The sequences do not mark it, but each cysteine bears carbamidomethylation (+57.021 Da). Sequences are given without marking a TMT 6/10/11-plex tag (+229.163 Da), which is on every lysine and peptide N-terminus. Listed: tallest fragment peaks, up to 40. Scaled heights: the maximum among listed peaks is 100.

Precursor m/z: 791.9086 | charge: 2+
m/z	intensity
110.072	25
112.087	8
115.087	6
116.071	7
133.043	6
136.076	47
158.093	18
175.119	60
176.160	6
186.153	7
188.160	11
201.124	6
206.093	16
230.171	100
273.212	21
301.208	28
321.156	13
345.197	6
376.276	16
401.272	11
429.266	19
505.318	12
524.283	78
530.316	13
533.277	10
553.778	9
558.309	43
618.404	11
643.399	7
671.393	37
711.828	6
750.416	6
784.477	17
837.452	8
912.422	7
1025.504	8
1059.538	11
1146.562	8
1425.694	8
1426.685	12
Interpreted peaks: [(112.087, "Imm-R-NH3"), (133.043, "Imm-C(cam)"), (136.076, "Imm-Y"), (158.093, "y1-NH3"), (175.119, "y1"), (230.171, "intact tag"), (273.212, "a1"), (301.208, "b1"), (321.156, "y2-NH3"), (401.272, "a2"), (429.266, "b2"), (524.283, "y4"), (530.316, "a3"), (558.309, "b3"), (643.399, "a4"), (671.393, "b4"), (784.477, "b5"), (912.422, "y7"), (1025.504, "y8"), (1059.538, "b7"), (1146.562, "b8")]
Shortlist:
* AQEILCDSVYR 0.99
PTMs: only the fixed ones; Mass error: +0.2 ppm; Explained intensity: 75%; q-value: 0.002; Protein match: Nebulin (Neb, A0A571BF58); Location: 4620-4630; Taxon: Mus musculus; Order not shown by the fragments: C6-D7, V9-Y10

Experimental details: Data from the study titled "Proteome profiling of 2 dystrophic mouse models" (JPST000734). organism=Mus musculus. The enzyme used for digestion was trypsin. The mass spectrometer used was Q Exactive, with HCD as the fragmentation method.